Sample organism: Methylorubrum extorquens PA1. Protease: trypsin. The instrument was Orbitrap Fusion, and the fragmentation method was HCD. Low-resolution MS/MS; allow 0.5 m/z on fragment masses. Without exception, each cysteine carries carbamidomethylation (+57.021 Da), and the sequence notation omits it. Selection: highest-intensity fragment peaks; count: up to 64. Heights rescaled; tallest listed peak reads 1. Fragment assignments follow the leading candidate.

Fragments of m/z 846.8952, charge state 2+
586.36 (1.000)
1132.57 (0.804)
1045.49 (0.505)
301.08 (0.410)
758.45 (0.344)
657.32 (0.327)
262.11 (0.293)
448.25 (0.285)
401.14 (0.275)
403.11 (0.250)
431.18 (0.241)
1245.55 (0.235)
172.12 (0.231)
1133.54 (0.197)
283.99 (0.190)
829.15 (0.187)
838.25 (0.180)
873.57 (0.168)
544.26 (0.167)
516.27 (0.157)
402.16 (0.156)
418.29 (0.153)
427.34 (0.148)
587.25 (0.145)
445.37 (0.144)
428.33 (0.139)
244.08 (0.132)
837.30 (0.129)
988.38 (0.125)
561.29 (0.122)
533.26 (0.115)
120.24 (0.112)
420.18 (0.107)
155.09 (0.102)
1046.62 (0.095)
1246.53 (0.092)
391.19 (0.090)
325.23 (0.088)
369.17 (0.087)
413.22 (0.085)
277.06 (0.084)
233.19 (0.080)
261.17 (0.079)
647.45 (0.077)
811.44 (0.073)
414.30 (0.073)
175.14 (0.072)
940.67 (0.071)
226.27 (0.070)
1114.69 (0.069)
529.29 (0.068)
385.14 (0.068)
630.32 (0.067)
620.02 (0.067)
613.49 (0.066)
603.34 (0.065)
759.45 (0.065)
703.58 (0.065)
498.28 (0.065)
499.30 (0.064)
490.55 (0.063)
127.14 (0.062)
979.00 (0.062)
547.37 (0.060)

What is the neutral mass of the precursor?
1691.776 Da, the result of (m/z minus 1.00728) times 2.

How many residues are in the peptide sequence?
The peptide has 17 residues.

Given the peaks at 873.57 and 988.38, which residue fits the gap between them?
The match is aspartate (D): gap 114.81, residue mass 115.03.

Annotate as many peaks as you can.
120.24 [imm F], 155.09 [b2-NH3], 172.12 [b2], 175.14 [y1], 244.08 [y2-H2O], 262.11 [y2], 283.99 [b3-NH3], 301.08 [b3], 418.29 [y4], 420.18 [a4], 431.18 [b4-NH3], 448.25 [b4], 533.26 [a5], 544.26 [b5-NH3], 561.29 [b5], 586.36 [y6], 587.25 [y6 M+1], 630.32 [b6-H2O], 657.32 [y7], 758.45 [y8], 759.45 [y8 M+1], 838.25 [precursor-H2O^2], 873.57 [y9], 988.38 [y10], 1045.49 [y11], 1046.62 [y11 M+1], 1114.69 [y12-H2O], 1132.57 [y12], 1133.54 [y12 M+1], 1245.55 [y13], 1246.53 [y13 M+1]

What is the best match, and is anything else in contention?
1. GNEFLSGDDTAPAGVSR, 0.99